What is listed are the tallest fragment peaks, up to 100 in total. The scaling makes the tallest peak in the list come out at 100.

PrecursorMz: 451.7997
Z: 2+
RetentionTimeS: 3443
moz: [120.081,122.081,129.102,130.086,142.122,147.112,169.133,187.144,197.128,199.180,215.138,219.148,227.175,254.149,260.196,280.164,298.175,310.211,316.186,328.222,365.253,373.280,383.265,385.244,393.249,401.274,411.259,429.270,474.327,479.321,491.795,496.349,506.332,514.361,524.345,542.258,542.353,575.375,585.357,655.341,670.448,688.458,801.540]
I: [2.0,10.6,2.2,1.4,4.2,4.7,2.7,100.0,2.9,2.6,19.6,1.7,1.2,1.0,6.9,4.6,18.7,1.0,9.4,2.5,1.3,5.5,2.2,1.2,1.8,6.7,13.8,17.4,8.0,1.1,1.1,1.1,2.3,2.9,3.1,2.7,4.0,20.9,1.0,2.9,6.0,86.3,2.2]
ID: TILTTLIK, 50%; alternatively TILTTLLK, 50%
The I/L forms fit the peaks equally well.
Neutral mass: 901.585 Da
Marked peaks, assuming the first:
mz,ion
129.102,y1-H2O
130.086,y1-NH3
147.112,y1
187.144,a2
197.128,b2-H2O
199.180,int IL-CO
215.138,b2
227.175,int IL
260.196,y2
298.175,int LTT-H2O
310.211,b3-H2O
316.186,int LTT
328.222,b3
373.280,y3
401.274,y7++
411.259,b4-H2O
429.270,b4
474.327,y4
575.375,y5
670.448,y6-H2O
688.458,y6
801.540,y7

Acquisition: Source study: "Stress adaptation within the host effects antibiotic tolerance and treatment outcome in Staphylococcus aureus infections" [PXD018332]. Biological source: Staphylococcus aureus. Peptides were produced with trypsin as the protease. Analysis was carried out on Q Exactive.